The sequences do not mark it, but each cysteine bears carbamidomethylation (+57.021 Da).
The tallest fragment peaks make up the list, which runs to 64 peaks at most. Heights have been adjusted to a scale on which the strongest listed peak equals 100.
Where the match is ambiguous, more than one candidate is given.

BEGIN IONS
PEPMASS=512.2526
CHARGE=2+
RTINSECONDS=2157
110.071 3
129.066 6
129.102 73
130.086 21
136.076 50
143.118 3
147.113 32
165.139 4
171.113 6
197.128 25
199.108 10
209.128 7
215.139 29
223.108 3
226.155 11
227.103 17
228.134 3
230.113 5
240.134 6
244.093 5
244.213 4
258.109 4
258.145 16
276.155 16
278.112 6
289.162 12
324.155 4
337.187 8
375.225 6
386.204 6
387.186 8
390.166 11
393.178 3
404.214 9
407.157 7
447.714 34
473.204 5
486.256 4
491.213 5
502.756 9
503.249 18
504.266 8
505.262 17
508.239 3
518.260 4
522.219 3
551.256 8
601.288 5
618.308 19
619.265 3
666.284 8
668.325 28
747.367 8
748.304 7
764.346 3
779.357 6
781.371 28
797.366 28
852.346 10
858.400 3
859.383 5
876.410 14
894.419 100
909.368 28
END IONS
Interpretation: EIYNEVEK, probability 99%
Modifications: none | Theoretical neutral mass: 1022.4920 Da | Precursor error: -1.4 ppm | Backbone bonds with an ion: 6 of 7 | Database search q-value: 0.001 | Source protein: BRO1 domain-containing protein (EHI_167710, C4M7Z2) | Residues: 457-464 | Protein's organism: Entamoeba histolytica
Ion assignments: 129.102 is y1-H2O+, 136.076 is Y immonium, 147.113 is y1+, 215.139 is a2+, 781.371 is y6+, 130.086 is y1-NH3+, 618.308 is y5+, 503.249 is p-H2O++, 276.155 is y2+, 258.145 is y2-H2O+, 504.266 is y4+, 407.157 is internal YNE, 375.225 is y3+, 601.288 is y5-NH3+, 859.383 is b7-H2O+, 486.256 is y4-H2O+, 764.346 is y6-NH3+

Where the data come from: Material from Entamoeba histolytica HM-1:IMSS was analysed. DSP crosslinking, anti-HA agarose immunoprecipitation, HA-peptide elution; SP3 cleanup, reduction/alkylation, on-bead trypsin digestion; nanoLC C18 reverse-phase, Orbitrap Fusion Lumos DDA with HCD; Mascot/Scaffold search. Experimental condition: strain: HM-1:IMSS; material: trophozoites; genotype: HA-EhRacM overexpression; treatment: DSP crosslinking; medium: BIS medium; extract: anti-HA co-immunoprecipitation eluate. Enzyme: trypsin. The instrument was Orbitrap Fusion Lumos.